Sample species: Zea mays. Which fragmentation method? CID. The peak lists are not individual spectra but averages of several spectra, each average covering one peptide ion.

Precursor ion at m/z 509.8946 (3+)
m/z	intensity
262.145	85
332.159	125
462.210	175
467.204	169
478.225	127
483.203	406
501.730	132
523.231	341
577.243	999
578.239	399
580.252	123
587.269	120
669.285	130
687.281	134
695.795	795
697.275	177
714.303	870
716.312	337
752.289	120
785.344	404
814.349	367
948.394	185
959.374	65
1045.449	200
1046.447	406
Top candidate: HGC(cam)KPYAHNQC(cam)R - almost certain
Formula: C62H94N24O18S2 | Calculated monoisotopic mass: 1526.6619 Da | Order not shown by the fragments: G2-C3, N9-R12
Peak identities:
mz,ion
332.159,int PYA
467.204,b8-H2O(2+)
483.203,b4
523.231,y8(2+)
577.243,y4
578.239,y4+i
580.252,b5
587.269,y9(2+)
687.281,y11-NH3(2+)
695.795,y11(2+)
697.275,y5-NH3
714.303,y5
785.344,y6
814.349,b7
948.394,y7
1045.449,y8